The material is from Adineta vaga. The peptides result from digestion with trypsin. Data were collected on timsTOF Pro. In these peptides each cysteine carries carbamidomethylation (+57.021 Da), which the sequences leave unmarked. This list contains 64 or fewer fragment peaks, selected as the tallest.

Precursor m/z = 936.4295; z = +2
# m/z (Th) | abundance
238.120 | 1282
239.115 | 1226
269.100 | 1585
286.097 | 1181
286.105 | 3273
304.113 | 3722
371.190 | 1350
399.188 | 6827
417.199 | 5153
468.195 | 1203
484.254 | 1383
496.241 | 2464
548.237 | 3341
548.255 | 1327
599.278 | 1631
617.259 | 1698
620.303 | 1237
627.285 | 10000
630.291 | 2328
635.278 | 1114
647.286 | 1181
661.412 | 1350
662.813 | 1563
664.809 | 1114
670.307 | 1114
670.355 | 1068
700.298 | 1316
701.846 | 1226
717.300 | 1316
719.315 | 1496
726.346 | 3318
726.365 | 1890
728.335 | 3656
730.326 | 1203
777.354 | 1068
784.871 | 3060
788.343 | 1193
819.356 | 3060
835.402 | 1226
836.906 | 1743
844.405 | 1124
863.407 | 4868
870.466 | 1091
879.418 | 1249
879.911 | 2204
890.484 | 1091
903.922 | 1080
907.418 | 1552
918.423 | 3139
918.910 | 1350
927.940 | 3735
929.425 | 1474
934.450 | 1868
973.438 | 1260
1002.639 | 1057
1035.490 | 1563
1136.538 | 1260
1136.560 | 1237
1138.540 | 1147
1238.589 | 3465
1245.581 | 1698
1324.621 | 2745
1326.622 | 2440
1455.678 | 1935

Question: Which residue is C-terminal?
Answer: Lysine, K.

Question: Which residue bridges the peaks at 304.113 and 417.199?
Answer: Observed 113.086, residue mass 113.084, matched to leucine or isoleucine (L/I).

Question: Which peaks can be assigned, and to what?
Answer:
y4	496.241
y5	627.285
y6	726.346
y7	863.407
y8	934.450
y9	1035.490
y10	1136.538
y12	1324.621
y12 2+	662.813
y13	1455.678
y13 2+	728.335
y14 2+	784.871
y15 2+	835.402
b3	304.113
b4	417.199
b5	548.237
b6	635.278
b12	1245.581
y13-H2O 2+	719.315
b3-H2O	286.105
b4-H2O	399.188
b6-H2O	617.259
b8-H2O	819.356

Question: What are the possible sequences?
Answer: DSTIMSTTTAHVMYDAK
Certainty: very high, 99%

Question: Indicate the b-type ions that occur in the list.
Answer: b3, b4, b5, b6 and b12.